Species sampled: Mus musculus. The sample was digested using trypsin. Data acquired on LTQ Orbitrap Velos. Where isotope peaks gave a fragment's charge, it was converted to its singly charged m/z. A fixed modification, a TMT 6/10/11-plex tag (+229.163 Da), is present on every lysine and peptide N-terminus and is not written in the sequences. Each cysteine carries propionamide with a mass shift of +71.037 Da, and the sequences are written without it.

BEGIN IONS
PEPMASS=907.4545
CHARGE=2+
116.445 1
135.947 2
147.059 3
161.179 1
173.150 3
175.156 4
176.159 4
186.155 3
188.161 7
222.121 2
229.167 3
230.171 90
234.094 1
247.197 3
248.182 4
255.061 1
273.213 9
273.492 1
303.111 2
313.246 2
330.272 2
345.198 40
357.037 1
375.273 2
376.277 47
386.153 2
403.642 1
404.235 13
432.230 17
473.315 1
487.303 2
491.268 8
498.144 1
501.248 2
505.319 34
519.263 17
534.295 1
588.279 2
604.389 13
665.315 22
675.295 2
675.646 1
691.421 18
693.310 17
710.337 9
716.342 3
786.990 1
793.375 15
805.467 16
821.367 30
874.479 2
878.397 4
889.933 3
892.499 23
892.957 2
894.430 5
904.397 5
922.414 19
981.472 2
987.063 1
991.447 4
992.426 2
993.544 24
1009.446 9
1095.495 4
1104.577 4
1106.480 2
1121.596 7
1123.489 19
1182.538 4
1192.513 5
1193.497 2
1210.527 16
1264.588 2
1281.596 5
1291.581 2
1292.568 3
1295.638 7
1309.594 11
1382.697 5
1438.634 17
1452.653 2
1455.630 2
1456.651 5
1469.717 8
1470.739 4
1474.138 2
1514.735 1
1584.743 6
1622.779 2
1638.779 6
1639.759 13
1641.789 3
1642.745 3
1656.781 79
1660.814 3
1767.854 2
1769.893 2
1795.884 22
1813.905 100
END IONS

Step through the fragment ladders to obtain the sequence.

Since the precursor at m/z 907.4545 has charge 2+, its neutral mass is 1812.894 Da.

For the y series, read from the C-terminus and start from water plus a proton (19.018):
y1 376.277: +357.259 = K(+229.16)
y2 505.319: +129.042 = E
y3 604.389: +99.070 = V
y4 691.421: +87.032 = S
y5 805.467: +114.046 = N
y6 892.499: +87.032 = S
y7 993.544: +101.045 = T
y8 1121.596: +128.052 = Q
y9 1295.638: +174.042 = C(+71.04)
y11 1469.717: +174.079 = a gap consistent with S + S
Remainder from the last y ion to MH+: 344.18 = D with the terminal +229.16

b ladder, read from the N-terminal end, beginning with a proton (1.007):
b1 345.198: +344.191 = D with the terminal +229.16
b2 432.230: +87.032 = S
b3 519.263: +87.033 = S
b4 693.310: +174.047 = C(+71.04)
b5 821.367: +128.057 = Q
b6 922.414: +101.047 = T
b7 1009.446: +87.032 = S
b8 1123.489: +114.043 = N
b9 1210.527: +87.038 = S
b10 1309.594: +99.067 = V
b11 1438.634: +129.040 = E
Last b ion to whole peptide (MH+, less water): 357.26 = K(+229.16)

Matched peptide: DSSCQTSNSVEK. Calculated mass: 1812.893 Da.

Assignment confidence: confident, 99%
What each peak is: y_1 376.277, y_2 505.319, y_3 604.389, y_4 691.421, y_5 805.467, y_6 892.499, y_7 993.544, y_8 1121.596, y_9 1295.638, y_11 1469.717, b_1 345.198, b_2 432.230, b_3 519.263, b_4 693.310, b_5 821.367, b_6 922.414, b_7 1009.446, b_8 1123.489, b_9 1210.527, b_10 1309.594, b_11 1438.634, y_6-H2O 874.479, y_8-NH3 1104.577, b_3-H2O 501.248, b_4-H2O 675.295, b_6-H2O 904.397, b_7-H2O 991.447, b_7-NH3 992.426, b_9-H2O 1192.513, b_9-NH3 1193.497, b_10-H2O 1291.581, b_10-NH3 1292.568, a_2 404.235, a_3 491.268, a_4 665.315, a_5 793.375, a_8 1095.495, a_10 1281.596, precursor 1813.905, int(CQ) 303.111, intact tag 230.171